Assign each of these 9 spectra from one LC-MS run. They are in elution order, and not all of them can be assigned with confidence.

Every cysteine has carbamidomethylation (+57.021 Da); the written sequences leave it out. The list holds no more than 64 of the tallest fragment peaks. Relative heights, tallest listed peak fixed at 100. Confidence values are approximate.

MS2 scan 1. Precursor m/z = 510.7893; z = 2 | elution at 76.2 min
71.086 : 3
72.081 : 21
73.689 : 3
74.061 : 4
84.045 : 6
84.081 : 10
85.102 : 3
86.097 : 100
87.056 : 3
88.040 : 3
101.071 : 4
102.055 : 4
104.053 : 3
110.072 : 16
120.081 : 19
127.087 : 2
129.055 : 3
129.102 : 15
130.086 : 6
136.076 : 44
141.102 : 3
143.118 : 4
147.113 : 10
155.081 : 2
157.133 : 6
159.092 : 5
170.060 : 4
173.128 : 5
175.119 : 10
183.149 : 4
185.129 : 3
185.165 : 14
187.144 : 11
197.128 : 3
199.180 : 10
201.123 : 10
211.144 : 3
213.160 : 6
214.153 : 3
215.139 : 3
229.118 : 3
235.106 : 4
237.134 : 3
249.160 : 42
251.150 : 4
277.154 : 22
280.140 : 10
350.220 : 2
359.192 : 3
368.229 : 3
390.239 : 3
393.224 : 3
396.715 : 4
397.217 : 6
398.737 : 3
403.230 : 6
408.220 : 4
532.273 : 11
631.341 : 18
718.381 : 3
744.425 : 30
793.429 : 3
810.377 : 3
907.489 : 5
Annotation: Imm-L/I (86.097) | Imm-Y (136.076) | a2 (249.160) | y6 (744.425) | b2 (277.154) | Imm-V (72.081) | y5 (631.341) | internal-LV-CO (185.165) | y4 (532.273) | y1 (175.119) | internal-VE-CO (201.123) | Imm-E-H2O (84.045) | y3 (403.230) | internal-LV (213.160) | y7 (907.489) | Imm-E (102.055) | b3 (390.239) | internal-VE (229.118)
Assignment: LYLVEVER
P(correct): 0.99

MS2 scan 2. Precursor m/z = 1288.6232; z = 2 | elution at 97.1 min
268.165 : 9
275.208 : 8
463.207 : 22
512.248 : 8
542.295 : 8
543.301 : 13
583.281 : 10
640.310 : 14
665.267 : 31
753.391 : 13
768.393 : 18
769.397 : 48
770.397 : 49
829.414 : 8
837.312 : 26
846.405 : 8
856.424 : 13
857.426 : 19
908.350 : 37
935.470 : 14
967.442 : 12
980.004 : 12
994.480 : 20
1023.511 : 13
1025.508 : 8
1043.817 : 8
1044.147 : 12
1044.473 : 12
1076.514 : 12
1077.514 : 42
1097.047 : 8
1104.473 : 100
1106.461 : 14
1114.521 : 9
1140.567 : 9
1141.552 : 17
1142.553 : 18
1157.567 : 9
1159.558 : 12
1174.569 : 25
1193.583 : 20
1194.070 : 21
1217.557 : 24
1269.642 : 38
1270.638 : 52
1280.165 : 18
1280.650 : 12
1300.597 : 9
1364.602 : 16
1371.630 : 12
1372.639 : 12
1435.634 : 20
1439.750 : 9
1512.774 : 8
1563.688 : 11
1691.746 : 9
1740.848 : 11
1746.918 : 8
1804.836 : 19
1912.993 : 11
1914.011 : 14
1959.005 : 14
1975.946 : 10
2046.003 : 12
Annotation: y10 (1104.473) | y8 (908.350) | y5 (665.267) | y7 (837.312) | y11 (1217.557) | y3 (463.207) | y13 (1435.634) | y16 (1804.836) | y12 (1364.602) | b9-H2O (640.310) | b10-H2O (753.391) | y19 (2046.003) | y23^2 (1159.558) | y13-CH4SO 13C (1372.639) | y13-CH4SO (1371.630) | y14 (1563.688) | b8-H2O (583.281) | y15 (1691.746) | internal-PVA (268.165) | y12-CH4SO (1300.597) | b7-H2O (512.248)
Assignment: TVGGGSAAGILQQAM[Oxidation]LPVAGDSDCQR as its M+1 isotope
P(correct): 0.99

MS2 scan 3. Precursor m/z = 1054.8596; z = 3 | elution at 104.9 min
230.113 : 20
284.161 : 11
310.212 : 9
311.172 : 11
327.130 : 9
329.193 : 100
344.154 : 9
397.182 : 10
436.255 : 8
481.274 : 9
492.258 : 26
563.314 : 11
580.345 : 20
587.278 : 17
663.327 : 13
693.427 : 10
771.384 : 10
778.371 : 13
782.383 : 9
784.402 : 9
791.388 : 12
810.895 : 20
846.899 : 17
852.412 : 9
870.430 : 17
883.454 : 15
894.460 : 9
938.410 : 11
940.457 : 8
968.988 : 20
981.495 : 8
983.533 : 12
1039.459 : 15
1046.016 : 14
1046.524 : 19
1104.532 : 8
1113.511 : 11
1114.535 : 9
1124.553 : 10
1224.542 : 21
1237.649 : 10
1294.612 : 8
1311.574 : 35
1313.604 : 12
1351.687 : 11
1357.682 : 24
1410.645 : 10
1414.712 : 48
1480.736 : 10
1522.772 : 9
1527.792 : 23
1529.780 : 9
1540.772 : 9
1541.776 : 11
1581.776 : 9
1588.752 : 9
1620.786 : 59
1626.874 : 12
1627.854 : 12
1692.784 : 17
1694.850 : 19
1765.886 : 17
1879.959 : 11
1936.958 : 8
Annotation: y3 (329.193) | y15 (1620.786) | y12 (1311.574) | y4 (492.258) | y11 (1224.542) | y15^2 (810.895) | b10 (870.430) | y9 (1039.459) | y7 (778.371) | b11 (983.533) | internal-PNV (311.172) | y8 (938.410) | b16 13C (1541.776) | y29^2 (1480.736) | y13 (1410.645) | b16 (1540.772) | internal-VPL (310.212) | b10-H2O (852.412) | b16-H2O (1522.772) | b12 (1114.535)
Assignment: LSSGGASPNVLMQAQVPLVSGQTCSQAYPGR as its M+2 isotope
P(correct): 0.90

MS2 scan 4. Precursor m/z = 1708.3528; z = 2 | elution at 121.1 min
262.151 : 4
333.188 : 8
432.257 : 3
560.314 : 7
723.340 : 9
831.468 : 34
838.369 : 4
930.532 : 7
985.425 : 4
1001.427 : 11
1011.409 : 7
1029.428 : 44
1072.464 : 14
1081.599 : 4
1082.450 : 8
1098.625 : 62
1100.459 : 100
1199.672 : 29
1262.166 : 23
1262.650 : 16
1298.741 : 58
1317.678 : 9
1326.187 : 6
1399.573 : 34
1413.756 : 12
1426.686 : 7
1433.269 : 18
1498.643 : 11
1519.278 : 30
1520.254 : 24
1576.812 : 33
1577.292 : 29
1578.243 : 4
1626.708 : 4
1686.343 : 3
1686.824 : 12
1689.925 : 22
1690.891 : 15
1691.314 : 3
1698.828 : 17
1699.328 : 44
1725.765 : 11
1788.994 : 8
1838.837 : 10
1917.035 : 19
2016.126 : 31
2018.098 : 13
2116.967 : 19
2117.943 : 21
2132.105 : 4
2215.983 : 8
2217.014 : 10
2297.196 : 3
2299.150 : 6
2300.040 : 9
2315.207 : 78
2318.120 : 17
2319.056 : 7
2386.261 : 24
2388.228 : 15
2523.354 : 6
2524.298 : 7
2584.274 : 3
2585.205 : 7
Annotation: b10 (1100.459) | y23 (2315.207) | y11 (1098.625) | y13 (1298.741) | b9 (1029.428) | parent-NH3^2 (1699.328) | b13 (1399.573) | y8 (831.468) | y15 (1576.812) | y20 (2016.126) | y30^2 (1519.278) | y12 (1199.672) | b31^2 (1577.292) | y24 (2386.261) | y25^2 (1262.166) | y16 (1689.925) | y19 (1917.035) | b20 (2116.967) | y28^2 (1433.269) | parent-H2O^2 (1698.828) | a10 (1072.464) | y14 (1413.756) | b14 (1498.643) | b17 (1725.765) | a9 (1001.427) | b18 (1838.837) | y26-NH3^2 (1317.678) | b22-NH3 (2300.040) | b21 (2215.983) | b10-H2O (1082.450) | y17 (1788.994) | y3 (333.188) | y5 (560.314) | b9-H2O (1011.409) | y9 (930.532) | y25 (2523.354) | y26^2 (1326.187) | y11-NH3 (1081.599) | b16 (1626.708) | y2 (262.151) | y4 (432.257) | y23-H2O (2297.196)
Assignment: FDDGDTIQHAPSDVGAVIYDVTPAVGTIQVASR as its M+1 isotope
P(correct): 0.99

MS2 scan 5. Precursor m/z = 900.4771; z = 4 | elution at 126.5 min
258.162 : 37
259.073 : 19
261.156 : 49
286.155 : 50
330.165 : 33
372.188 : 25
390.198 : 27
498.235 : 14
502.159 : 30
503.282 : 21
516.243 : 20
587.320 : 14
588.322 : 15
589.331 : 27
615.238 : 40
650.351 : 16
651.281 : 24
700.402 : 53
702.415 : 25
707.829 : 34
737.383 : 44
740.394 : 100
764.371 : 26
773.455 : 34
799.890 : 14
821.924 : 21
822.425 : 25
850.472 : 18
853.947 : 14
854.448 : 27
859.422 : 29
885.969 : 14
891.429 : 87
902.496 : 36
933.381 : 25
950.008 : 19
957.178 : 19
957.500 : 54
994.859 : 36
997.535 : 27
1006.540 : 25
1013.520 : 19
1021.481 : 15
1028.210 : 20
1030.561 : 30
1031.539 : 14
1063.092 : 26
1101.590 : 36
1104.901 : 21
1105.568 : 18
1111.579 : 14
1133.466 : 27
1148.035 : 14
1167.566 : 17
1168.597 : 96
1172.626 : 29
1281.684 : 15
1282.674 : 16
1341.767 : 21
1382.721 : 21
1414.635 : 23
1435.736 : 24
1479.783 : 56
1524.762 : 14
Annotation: y13^2 (740.394) | y13 (1479.783) | y6 (700.402) | b2 (286.155) | a2 (258.162) | y25^3 (994.859) | internal-TEV (330.165) | y17-H2O^2 (997.535) | y18^2 (1063.092) | y17^2 (1006.540) | y14^2 13C (822.425) | y12 (1382.721) | y14^2 (821.924) | b4 (516.243) | y16^2 (950.008) | y24^3 (957.178) | y15^2 (885.969) | b4-H2O (498.235)
Assignment: VWTEVLTEDWNVLLQKYPPEEAQKPESVIR as its M+2 isotope
P(correct): 0.75
Other candidates: VWTEVLTEDWN[Deamidated]VLLQKYPPEEAQKPESVIR as its M+1 isotope - 0.10
A deamidated peptide is hard to tell from a heavier isotope of the unmodified one.

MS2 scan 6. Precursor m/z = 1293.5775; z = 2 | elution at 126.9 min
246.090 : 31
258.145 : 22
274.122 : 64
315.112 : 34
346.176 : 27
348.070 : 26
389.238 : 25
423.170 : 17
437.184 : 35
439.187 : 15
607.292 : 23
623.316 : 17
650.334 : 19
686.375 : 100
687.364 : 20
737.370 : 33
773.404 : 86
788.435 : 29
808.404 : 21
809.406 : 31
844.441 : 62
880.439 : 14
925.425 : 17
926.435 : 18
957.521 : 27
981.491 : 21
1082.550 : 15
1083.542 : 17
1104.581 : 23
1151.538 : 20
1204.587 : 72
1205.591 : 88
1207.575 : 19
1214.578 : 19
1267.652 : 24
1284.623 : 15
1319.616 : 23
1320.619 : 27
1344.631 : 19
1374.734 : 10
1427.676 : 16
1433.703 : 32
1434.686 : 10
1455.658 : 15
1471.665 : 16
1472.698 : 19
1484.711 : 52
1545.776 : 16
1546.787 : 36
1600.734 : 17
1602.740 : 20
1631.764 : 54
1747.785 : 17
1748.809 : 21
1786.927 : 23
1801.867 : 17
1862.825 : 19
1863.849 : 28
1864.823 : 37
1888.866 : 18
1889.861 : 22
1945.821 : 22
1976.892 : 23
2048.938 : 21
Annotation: y6 (686.375) | y7 (773.404) | y8 (844.441) | y14 (1631.764) | y13 (1484.711) | b3-H2O (315.112) | b2 (246.090) | y9 (957.521) | y3 (389.238) | y11 (1267.652) | y10 (1104.581) | y2-H2O (258.145) | y16 (1801.867) | y12 (1427.676)
Assignment: NMSYSDSGLFGCYFIASPAEIEK
P(correct): 0.99

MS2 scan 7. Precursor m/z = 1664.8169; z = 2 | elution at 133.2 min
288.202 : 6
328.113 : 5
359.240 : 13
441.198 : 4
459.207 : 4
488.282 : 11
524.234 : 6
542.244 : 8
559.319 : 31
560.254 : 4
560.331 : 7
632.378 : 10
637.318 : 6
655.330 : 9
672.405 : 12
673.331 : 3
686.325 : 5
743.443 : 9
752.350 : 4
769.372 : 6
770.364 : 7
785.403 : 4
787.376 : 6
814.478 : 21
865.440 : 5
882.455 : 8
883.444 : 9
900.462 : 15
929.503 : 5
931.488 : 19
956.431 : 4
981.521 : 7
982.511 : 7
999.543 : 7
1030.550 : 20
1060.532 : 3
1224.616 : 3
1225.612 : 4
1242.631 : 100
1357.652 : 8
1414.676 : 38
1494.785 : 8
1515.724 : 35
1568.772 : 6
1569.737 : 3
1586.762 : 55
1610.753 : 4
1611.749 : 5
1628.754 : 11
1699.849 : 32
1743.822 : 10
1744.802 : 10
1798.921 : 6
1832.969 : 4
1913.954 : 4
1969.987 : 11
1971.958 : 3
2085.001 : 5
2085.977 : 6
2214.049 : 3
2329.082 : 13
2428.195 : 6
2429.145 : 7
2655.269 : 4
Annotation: y12 (1242.631) | y16 (1586.762) | y14 (1414.676) | y15 (1515.724) | y17 (1699.849) | y5 (559.319) | y8 (814.478) | y10 (1030.550) | b8 (900.462) | y23 (2329.082) | y3 (359.240) | y6 (672.405) | y4 (488.282) | y20 (1969.987) | b15 (1628.754) | y7 (743.443) | b6-H2O (655.330) | b8-NH3 (883.444) | b8-H2O (882.455) | y13 (1357.652) | b5-H2O (542.244) | b7-NH3 (770.364) | b9-H2O (981.521) | b9-NH3 (982.511) | b9 (999.543) | y18 (1798.921) | y2 (288.202) | b20 (2085.977) | y16-H2O (1568.772) | b7-H2O (769.372) | b7 (787.376) | y21 (2085.001) | b15-NH3 (1611.749) | y9 (929.503) | internal-DPD (328.113) | b15-H2O (1610.753) | y26 (2655.269) | b4 (459.207) | b4-H2O (441.198) | b18 (1913.954) | y12-H2O 13C (1225.612) | b5 (560.254) | b6 (673.331) | y12-H2O (1224.616) | y22 (2214.049) | y16-NH3 (1569.737)
Assignment: TLDETINLVDEDGNVIATGDPDTDAAIAEAIR as its M+1 isotope
P(correct): 0.99

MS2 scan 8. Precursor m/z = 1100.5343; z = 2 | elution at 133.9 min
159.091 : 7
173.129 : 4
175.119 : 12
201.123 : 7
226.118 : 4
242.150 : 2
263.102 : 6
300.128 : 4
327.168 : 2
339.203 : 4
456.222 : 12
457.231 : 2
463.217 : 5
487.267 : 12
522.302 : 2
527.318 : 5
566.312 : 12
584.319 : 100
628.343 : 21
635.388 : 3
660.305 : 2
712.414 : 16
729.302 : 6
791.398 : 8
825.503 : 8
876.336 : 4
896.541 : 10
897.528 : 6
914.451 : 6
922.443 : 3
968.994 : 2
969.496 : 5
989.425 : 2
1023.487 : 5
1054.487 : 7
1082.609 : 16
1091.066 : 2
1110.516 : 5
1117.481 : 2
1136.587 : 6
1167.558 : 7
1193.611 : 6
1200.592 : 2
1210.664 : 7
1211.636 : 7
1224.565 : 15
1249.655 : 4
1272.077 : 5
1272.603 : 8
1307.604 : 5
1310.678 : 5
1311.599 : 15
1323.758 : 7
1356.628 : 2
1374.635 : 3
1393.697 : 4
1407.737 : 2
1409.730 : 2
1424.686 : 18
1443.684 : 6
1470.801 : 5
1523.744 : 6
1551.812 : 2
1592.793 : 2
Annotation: y5 (584.319) | y9 (1082.609) | y6 (712.414) | y4 (487.267) | y8 (896.541) | y7 (825.503) | y11 (1323.758) | y10 (1210.664) | Imm-W (159.091) | b2 (263.102) | y12 (1470.801) | y16^2 13C (969.496) | b7 (876.336) | b8 (989.425) | internal-LQ (242.150) | b9 (1117.481) | y16^2 (968.994)
Assignment: FDYSSEFLQWALKPPGWK as its M+1 isotope
P(correct): 0.90

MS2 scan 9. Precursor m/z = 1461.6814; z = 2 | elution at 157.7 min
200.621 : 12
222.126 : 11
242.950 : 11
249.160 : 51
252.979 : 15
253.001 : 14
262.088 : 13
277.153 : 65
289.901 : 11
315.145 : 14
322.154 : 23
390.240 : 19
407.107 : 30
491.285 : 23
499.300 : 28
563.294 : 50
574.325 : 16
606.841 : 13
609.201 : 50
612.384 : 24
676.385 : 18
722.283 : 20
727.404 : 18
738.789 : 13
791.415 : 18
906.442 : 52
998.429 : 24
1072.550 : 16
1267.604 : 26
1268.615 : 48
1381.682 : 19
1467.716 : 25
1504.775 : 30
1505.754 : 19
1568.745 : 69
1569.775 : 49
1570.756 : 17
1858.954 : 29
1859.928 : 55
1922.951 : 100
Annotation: y17 (1922.951) | y14 (1568.745) | b2 (277.153) | y8 (906.442) | a2 (249.160) | y5 (563.294) | y11 13C (1268.615) | internal-CMD (407.107) | y5-CH4SO (499.300) | y11 (1267.604) | y13 (1467.716) | y6-CH4SO (612.384) | b8 (998.429) | y2 (322.154) | b4 (491.285) | b3 (390.240) | y6 (676.385) | y7 (791.415) | b5-H2O (574.325) | internal-TC (262.088)
Assignment: YIITTCMDPWATSIDFVDDLGAIM[Oxidation]R as its M+2 isotope
P(correct): 0.99

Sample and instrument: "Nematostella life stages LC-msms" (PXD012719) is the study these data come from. Organism of origin: Nematostella vectensis. Proteins were digested with trypsin. For these measurements the instrument was Q Exactive and fragmentation was done by HCD.